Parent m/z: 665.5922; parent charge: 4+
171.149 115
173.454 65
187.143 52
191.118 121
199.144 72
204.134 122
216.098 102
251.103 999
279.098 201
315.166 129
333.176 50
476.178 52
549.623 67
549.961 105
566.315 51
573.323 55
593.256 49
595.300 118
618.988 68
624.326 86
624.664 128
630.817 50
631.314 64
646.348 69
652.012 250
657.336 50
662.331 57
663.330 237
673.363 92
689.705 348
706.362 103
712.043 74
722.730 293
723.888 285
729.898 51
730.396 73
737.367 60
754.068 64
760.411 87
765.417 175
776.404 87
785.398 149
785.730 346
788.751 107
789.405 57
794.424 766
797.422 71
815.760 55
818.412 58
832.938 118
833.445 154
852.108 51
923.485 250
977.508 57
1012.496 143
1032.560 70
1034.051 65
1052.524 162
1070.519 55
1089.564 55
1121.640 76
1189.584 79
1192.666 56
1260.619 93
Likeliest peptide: DYSQVIGGRNPIVAHEFLGSSVEGK, probability 99%
Mods: none
Elemental formula: C117H183N33O38
Calculated mass: 2658.3402 Da
Cleavages seen: 13 of 24
From protein: ribose-phosphate diphosphokinase (WMQ36_28245, A0ABV1DES3)
Position in protein: 250-274
Protein's organism: Enterocloster hominis
Measured neutral mass: 2658.340 Da
Matched peaks:
y2 204.134
SQ internal 216.098
a2 251.103
b2 279.098
y3-H2O 315.166
y3 333.176
b4-H2O 476.178
b5 593.256
y11++ 595.300
y12++ 630.817
y12++ isotope 631.314
y19+++ 652.012
y7 663.330
y20+++ 689.705
y21+++ 722.730
y22+++ 765.417
y8 776.404
y23+++ 794.424
y9 923.485
y19++ 977.508
y20++ 1034.051
y10 1052.524
y11 1189.584
y12 1260.619

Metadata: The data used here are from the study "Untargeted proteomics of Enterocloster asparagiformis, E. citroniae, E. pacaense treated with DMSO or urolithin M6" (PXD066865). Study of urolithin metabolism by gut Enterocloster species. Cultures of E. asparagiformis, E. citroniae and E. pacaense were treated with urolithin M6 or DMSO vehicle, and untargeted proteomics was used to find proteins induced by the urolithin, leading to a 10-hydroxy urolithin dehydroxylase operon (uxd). Sample details: material: cell lysate; treatment: vehicle (DMSO); time: 4 h. For digestion, trypsin was used. Data acquired on Orbitrap Fusion.